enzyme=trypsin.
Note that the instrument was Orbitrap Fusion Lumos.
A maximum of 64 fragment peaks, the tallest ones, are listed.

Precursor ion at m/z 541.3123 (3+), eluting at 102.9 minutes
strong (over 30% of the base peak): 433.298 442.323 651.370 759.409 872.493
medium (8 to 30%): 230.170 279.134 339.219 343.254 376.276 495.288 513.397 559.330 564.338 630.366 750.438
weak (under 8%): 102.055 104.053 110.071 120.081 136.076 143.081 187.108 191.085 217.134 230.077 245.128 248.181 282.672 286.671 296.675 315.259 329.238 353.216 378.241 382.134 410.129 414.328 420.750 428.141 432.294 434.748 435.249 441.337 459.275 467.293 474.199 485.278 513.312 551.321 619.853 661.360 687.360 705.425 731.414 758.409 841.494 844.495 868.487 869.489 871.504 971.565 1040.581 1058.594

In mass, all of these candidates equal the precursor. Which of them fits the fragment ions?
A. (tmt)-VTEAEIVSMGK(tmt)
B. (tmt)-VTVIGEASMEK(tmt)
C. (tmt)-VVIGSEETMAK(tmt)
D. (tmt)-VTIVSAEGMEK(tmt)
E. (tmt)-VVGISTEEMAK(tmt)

Answer: A ((tmt)-VTEAEIVSMGK(tmt)). The matched b and y ions number 13 for A, 2 for B, 2 for C, 2 for D and 2 for E.

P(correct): 99%
Assigned peaks: 102.055 E immonium, 104.053 M immonium, 187.108 int. VS, 230.170 intact tag, 282.672 y3++, 329.238 b1+, 376.276 y1+, 433.298 y2+, 559.330 b3+, 564.338 y3+, 630.366 b4+, 651.370 y4+, 731.414 a5+, 750.438 y5+, 759.409 b5+, 844.495 a6+, 872.493 b6+, 971.565 b7+, 1040.581 b8-H2O+, 1058.594 b8+